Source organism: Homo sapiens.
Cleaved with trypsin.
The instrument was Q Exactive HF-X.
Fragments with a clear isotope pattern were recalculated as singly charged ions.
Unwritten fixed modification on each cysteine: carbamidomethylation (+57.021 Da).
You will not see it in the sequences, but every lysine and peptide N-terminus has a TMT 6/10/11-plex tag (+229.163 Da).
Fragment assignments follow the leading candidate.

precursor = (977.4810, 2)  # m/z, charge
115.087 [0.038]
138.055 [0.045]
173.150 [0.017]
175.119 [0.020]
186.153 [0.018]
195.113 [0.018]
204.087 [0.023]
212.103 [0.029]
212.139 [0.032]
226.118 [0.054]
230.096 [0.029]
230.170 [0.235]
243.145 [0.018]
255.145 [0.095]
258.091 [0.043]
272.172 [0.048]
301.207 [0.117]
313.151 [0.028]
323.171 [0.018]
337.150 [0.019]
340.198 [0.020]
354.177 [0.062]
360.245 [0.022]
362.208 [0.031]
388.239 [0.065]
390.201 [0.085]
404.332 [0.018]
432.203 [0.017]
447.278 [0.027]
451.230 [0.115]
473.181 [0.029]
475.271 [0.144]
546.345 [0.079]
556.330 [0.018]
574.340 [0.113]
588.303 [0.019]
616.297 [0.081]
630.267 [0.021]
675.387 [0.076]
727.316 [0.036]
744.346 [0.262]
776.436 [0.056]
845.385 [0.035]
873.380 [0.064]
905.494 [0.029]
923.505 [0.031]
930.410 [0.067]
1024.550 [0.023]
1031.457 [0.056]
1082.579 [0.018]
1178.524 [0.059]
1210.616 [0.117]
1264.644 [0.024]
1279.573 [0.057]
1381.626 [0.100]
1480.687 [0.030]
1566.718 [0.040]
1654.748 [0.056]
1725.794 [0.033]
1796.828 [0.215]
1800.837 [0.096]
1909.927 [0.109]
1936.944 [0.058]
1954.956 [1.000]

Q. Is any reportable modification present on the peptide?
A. No, none to report.

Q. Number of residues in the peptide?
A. 16 residues long.

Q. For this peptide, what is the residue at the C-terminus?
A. Arginine [R].

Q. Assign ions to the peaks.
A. 175.119: y1; 272.172: y2; 432.203: y3; 744.346: y6; 873.380: y7; 930.410: y8; 1031.457: y9; 1178.524: y10; 1279.573: y11; 1566.718: y14; 301.207: b1; 388.239: b2; 475.271: b3; 574.340: b4; 675.387: b5; 776.436: b6; 923.505: b7; 1024.550: b8; 1210.616: b10; 255.145: y2-NH3; 630.267: y5-NH3; 727.316: y6-NH3; 556.330: b4-H2O; 905.494: b7-H2O; 360.245: a2; 447.278: a3; 546.345: a4; 313.151: int PNT; 473.181: int PNTC; 230.170: whole tag

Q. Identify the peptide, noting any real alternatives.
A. ASSVTTFTGEPNTCPR (very strong, 99%)

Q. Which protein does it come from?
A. Cysteine-rich protein 2 (CRIP2, P52943), residues 113 to 128.

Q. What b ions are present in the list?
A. b1, b2, b3, b4, b5, b6, b7, b8 and b10.

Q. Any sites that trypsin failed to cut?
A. No, none.